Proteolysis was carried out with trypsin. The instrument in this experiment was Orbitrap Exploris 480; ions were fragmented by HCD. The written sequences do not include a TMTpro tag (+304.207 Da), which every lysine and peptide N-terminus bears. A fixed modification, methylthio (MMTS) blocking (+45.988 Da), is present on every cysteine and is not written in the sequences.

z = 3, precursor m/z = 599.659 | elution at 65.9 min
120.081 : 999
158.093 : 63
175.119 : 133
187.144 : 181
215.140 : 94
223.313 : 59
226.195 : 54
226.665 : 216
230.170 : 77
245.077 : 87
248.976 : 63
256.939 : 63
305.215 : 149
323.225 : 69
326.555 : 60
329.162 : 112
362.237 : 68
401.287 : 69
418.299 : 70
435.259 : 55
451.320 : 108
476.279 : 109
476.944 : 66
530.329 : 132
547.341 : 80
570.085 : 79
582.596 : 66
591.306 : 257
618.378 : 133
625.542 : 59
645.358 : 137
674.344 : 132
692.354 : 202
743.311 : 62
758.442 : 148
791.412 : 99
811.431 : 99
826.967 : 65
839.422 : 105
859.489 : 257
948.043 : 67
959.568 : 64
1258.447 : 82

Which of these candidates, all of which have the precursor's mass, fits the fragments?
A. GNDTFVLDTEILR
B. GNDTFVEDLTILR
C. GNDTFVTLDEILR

C, that is, GNDTFVTLDEILR.

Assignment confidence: 99%
Ions assigned:
120.081 imm. F
158.093 y1-17
175.119 y1
187.144 internal-TL-28
215.140 internal-TL
245.077 internal-DE
305.215 tag ion
362.237 b1
401.287 y3
476.279 b2
530.329 y4
591.306 b3
645.358 y5
674.344 b4-18
692.354 b4
758.442 y6
811.431 a5
839.422 b5
859.489 y7